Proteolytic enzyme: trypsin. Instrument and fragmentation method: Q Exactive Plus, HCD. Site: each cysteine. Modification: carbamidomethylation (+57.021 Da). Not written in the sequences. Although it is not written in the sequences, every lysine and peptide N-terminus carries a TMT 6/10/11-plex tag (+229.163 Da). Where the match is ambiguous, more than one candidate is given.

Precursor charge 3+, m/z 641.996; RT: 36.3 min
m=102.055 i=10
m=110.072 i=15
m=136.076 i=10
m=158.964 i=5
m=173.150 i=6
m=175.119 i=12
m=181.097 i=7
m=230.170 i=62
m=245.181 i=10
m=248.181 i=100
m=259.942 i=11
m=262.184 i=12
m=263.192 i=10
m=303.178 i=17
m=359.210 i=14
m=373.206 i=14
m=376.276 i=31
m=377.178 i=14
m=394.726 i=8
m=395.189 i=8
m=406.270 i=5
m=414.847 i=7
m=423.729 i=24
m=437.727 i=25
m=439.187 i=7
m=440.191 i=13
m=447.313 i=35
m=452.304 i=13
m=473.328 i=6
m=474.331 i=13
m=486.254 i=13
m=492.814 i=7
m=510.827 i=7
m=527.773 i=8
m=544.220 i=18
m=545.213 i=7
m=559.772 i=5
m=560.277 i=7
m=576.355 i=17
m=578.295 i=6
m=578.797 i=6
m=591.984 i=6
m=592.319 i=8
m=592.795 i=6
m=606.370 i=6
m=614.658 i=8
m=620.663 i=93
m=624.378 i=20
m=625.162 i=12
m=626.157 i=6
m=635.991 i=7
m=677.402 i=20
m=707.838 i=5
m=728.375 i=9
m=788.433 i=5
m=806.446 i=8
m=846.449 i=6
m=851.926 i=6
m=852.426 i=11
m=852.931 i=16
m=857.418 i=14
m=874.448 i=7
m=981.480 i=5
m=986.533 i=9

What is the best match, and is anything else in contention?
1. ERTEEPM[Oxidation]ETEAK	99%

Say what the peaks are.
E immonium (102.055); intact tag (230.170); b1 (359.210); b4^2+ (373.206); y1 (376.276); b5^2+ (437.727); y2 (447.313); b6^2+ (486.254); b7^2+ (559.772); b7^2+ 13C (560.277); y3 (576.355); prec-CH4SO^3+ (620.663); prec-H2O^3+ (635.991); y4 (677.402); b4-NH3 (728.375); y5-H2O (788.433); y5 (806.446); a5 (846.449); b5-NH3 (857.418); b5 (874.448); y7-CH4SO (986.533)

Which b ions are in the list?
b1, b4, b5, b6 and b7.

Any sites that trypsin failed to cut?
1; cleavage was missed after R2.

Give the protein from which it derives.
Chromodomain-helicase-DNA-binding protein 4 (Chd4, Q6PDQ2), residues 1628 to 1639.